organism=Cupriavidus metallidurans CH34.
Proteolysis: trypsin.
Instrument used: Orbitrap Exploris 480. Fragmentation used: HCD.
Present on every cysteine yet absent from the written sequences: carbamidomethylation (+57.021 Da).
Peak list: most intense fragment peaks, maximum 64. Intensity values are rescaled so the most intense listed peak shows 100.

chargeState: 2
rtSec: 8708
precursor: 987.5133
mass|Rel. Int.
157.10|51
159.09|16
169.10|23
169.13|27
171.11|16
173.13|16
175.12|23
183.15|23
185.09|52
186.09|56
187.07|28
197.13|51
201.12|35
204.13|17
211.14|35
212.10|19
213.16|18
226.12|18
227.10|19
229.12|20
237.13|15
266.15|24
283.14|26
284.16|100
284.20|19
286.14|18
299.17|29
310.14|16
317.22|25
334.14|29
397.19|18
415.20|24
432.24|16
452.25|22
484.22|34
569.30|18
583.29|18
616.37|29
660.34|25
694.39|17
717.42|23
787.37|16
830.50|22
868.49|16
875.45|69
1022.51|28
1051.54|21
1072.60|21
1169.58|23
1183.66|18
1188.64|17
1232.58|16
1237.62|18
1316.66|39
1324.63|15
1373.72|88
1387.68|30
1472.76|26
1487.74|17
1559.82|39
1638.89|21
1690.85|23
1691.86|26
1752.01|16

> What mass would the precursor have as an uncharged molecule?
1973.012 Da, found by subtracting 1.00728 from the m/z and multiplying the difference by 2.

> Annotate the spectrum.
{"317.22": "y3 +GLK", "432.24": "y4 +D", "616.37": "y6 +AI", "717.42": "y7 +T", "830.50": "y8 +L", "1373.72": "y13", "1472.76": "y14 +V", "1559.82": "y15 +S", "1690.85": "y16 +M", "185.09": "b2 +SP", "284.16": "b3 +V", "415.20": "b4 +M", "787.37": "b8", "266.15": "b3-H2O", "397.19": "b4-H2O", "484.22": "b5-H2O", "583.29": "b6-H2O", "157.10": "a2", "286.14": "int(VGE)", "1691.86": "y16 isotope"}

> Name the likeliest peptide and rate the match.
SPVMSVGEDEILTAIDGLK
Probability: 99%
Next best: none close

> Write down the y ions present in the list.
y3, y4, y6, y7, y8, y13, y14, y15 and y16.

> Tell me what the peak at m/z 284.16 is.
The peak at m/z 284.16 is assigned to b3, which represents the first 3 residues (SPV), charge 1+.

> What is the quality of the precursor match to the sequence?
+4.7 ppm, based on a calculated m/z of 987.5086.

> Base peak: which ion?
m/z 284.16: b3, the first 3 residues (SPV), charge 1+.